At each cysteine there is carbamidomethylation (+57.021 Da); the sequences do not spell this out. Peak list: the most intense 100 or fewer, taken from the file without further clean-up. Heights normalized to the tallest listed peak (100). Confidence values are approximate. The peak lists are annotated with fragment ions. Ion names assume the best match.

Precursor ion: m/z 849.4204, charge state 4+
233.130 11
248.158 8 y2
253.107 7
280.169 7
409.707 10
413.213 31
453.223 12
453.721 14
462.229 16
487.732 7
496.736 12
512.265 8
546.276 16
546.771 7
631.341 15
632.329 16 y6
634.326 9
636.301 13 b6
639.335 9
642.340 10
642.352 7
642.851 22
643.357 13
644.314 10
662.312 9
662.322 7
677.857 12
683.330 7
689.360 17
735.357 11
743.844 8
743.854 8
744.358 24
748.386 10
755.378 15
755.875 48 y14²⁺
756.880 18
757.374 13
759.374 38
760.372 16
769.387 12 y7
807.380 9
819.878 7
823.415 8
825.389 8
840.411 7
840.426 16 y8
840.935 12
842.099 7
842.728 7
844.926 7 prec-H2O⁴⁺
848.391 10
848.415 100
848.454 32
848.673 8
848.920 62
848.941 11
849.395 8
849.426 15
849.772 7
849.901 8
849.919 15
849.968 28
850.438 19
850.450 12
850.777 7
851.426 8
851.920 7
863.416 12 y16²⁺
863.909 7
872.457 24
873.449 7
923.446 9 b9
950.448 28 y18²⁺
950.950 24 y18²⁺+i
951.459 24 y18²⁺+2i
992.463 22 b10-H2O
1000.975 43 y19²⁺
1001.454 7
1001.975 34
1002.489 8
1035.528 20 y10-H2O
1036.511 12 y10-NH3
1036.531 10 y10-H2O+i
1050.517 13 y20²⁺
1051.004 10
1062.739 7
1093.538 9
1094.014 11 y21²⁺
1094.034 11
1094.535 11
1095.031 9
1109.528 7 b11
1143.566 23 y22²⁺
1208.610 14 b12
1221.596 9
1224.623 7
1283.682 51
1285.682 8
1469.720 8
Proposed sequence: QSSGLYSLSSVVSVTSSSQPVTCNVAHPATN(deam)TK
Match probability: 65%
Runners-up: none found
Precursor neutral mass: 3393.652 Da

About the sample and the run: The sample was sourced from Candidatus Lokiarchaeum ossiferum. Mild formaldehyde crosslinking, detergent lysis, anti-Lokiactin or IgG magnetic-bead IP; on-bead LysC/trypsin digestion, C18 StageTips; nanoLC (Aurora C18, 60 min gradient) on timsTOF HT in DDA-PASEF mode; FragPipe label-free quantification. Experimental condition: material: formaldehyde-crosslinked cell lysate; treatment: anti-Lokiactin antibody pull-down; extract: immunoprecipitation, on-bead digest. The protease here was trypsin. Recorded on timsTOF HT.